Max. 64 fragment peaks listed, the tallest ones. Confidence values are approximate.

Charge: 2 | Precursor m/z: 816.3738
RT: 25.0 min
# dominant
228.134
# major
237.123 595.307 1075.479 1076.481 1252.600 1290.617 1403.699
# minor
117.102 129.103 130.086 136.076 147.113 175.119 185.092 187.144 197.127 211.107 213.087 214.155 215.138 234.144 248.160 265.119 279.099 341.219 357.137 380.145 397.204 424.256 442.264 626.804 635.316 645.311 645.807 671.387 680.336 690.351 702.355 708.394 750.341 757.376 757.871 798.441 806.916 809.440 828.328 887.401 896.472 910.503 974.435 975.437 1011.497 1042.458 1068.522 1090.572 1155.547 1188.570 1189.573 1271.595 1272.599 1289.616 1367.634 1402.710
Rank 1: TYDPSGDSTLPTYSK
Assignment confidence: 99%
Mods: none
Elemental formula: C71H106N16O28
Calculated monoisotopic mass: 1630.7362 Da
Error: -2.0 ppm
From protein: Nucleolar protein 58 (NOP58, A0AAA9S0J8)
Protein's organism: Bos taurus
Peak labels:
| m/z | ion |
|---|---|
| 129.103 | y1-H2O |
| 130.086 | y1-NH3 |
| 136.076 | imm Y |
| 147.113 | y1 |
| 234.144 | y2 |
| 237.123 | a2 |
| 265.119 | b2 |
| 380.145 | b3 |
| 397.204 | y3 |
| 595.307 | y5 |
| 626.804 | y12²⁺ |
| 708.394 | y6 |
| 809.440 | y7 |
| 896.472 | y8 |
| 1011.497 | y9 |
| 1068.522 | y10 |
| 1155.547 | y11 |
| 1252.600 | y12 |
| 1367.634 | y13 |
Apparently also in the isolation window: VQITLTSHDC[+57.0215]GGLTK [z=2] - b2 228.134, y2 248.160, b3 341.219, b4 442.264, y6 635.316, y7 750.341, y8 887.401, y9 974.435, y10 1075.479, y11 1188.570, y12 1289.616

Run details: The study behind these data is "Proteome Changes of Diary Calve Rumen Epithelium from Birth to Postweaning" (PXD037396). Organism(s): Bos taurus. The sample: strain: Holstein; material: rumen epithelium. Digest: trypsin. Spectra were recorded on Q Exactive HF using HCD fragmentation.